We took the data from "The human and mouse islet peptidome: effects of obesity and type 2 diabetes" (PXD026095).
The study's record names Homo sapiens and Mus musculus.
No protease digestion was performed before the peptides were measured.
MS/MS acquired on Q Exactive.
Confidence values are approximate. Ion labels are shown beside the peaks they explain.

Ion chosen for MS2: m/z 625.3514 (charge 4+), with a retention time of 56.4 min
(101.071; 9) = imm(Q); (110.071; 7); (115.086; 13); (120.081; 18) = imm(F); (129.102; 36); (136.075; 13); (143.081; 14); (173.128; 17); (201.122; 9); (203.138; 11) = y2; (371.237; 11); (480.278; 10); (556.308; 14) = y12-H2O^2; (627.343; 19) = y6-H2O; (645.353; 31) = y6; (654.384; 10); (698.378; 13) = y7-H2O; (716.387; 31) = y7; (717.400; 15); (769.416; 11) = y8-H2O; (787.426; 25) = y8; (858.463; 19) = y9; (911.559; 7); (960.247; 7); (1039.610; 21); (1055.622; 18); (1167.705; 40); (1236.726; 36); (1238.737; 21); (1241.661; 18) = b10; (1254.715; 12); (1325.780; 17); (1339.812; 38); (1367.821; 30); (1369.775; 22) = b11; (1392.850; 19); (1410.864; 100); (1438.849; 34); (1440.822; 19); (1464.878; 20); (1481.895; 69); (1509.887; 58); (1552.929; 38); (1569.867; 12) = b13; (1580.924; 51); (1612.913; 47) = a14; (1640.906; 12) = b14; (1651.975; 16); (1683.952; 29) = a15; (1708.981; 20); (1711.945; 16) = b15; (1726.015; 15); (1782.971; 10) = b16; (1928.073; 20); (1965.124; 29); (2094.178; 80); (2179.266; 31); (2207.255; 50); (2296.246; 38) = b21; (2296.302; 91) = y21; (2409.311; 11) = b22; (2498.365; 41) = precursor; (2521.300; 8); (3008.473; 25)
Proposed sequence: SDPRLRQFLQKSLAAAAGKQELA [90%]
Elemental formula: C109H184N34O33; Calculated monoisotopic mass: 2497.3765 Da; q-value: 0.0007; Protein match: Somatostatin (SST, P61278); Location: 27-49; Taxon: Homo sapiens; Order not shown by the fragments: S1-D2, P3-Q10, S12-L13, G18-E21